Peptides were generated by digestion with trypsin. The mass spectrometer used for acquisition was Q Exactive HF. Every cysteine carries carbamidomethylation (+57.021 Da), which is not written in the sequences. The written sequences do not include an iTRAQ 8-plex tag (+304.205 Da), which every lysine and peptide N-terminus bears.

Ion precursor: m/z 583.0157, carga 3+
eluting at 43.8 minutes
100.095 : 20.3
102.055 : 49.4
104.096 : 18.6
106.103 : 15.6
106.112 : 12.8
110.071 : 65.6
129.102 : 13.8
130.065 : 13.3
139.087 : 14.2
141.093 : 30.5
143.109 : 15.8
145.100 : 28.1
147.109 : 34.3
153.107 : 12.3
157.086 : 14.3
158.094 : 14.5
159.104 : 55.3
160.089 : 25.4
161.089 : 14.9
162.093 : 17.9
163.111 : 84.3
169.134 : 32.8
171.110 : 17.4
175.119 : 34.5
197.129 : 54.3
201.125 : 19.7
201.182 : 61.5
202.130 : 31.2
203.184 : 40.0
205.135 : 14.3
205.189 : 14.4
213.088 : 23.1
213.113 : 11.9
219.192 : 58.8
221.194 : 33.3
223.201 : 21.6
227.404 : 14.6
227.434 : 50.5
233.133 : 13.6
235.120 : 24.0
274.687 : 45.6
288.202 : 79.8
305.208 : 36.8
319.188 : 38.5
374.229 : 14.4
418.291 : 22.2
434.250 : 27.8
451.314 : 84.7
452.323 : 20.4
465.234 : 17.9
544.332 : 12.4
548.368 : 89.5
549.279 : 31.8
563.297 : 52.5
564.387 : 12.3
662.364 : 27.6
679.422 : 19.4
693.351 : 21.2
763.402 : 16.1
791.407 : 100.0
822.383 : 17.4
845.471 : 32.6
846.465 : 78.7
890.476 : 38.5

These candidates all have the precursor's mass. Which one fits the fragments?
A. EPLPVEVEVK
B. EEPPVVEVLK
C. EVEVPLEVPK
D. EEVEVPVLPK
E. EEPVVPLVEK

Option D. Matched fragment ions of the b and y series: 3 for A, 3 for B, 5 for C, 8 for D and 4 for E.

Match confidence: 0.99
Fragment annotation:
b4	791.407
y2	548.368
y1	451.314
b2	563.297
imm. E	102.055
y2^2+	274.687
b5	890.476
b1	434.250
b3	662.364